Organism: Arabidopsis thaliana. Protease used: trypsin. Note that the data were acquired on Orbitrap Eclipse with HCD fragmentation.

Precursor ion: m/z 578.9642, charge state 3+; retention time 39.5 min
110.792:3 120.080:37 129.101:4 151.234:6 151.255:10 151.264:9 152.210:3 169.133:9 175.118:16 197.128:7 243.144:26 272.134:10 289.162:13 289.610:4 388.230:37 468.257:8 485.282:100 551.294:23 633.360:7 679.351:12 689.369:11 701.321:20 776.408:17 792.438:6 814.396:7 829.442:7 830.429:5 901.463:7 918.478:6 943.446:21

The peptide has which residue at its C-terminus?
Arginine (R).

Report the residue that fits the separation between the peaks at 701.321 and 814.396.
Delta = 113.075; match: leucine or isoleucine (L/I) (residue mass 113.084).

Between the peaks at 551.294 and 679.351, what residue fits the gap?
The step is 128.057; glutamine (Q) has residue mass 128.059 and matches it.

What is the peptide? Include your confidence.
RLNSDDLEIQYAAAR 0.99

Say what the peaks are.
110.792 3 unassigned
120.080 37 unassigned
129.101 4 unassigned
151.234 6 unassigned
151.255 10 unassigned
151.264 9 unassigned
152.210 3 unassigned
169.133 9 unassigned
175.118 16 y1
197.128 7 unassigned
243.144 26 unassigned
272.134 10 unassigned
289.162 13 unassigned
289.610 4 unassigned
388.230 37 y4
468.257 8 unassigned
485.282 100 unassigned
551.294 23 y5
633.360 7 unassigned
679.351 12 y6
689.369 11 unassigned
701.321 20 b6
776.408 17 unassigned
792.438 6 y7
814.396 7 b7
829.442 7 unassigned
830.429 5 unassigned
901.463 7 unassigned
918.478 6 unassigned
943.446 21 b8

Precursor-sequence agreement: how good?
The expected m/z is 578.9638, making the error +0.6 ppm.